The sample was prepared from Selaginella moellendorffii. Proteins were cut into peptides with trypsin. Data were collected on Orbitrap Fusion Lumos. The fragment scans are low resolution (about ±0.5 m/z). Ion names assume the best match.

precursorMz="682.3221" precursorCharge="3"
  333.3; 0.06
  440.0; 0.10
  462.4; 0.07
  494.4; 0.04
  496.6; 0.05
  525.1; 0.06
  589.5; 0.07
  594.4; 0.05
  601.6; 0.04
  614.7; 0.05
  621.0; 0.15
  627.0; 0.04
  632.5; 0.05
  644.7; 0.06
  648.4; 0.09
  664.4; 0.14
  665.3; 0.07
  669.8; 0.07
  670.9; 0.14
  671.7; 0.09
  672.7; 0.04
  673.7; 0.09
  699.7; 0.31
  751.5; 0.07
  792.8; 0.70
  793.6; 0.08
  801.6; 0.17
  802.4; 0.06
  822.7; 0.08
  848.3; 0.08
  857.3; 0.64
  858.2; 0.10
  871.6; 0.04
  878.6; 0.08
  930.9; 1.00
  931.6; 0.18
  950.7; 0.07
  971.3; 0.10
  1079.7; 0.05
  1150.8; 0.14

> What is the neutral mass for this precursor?
Mass (neutral) 2043.944 Da, computed as (m/z − 1.00728) × 3.

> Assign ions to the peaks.
m/z 878.6: y8+
m/z 440.0: y8++
m/z 496.6: y9++ +I
m/z 525.1: y10++ +G
m/z 589.5: y11++ +E
m/z 670.9: y12++ +Y
m/z 699.7: y13++ +G
m/z 792.8: y14++ +W
m/z 857.3: y15++ +E
m/z 930.9: y16++ +F
m/z 621.0: y16+++
m/z 333.3: b3+ +NAF
m/z 462.4: b4+ +E
m/z 648.4: b5+ +W
m/z 848.3: y15-H2O++

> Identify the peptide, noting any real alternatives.
  NAFEWGYEGIPHSPDAVR (99%)

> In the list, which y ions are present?
y8, y9, y10, y11, y12, y13, y14, y15 and y16.

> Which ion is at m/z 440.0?
Assignment for m/z 440.0: y8++, i.e. the last 8 residues (PHSPDAVR), charge 2+.

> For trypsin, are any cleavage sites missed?
No missed cleavages.

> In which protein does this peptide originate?
folate gamma-glutamyl hydrolase (SELMODRAFT_423816, D8SMY2), residues 260 to 277 (shared; other genes: 2).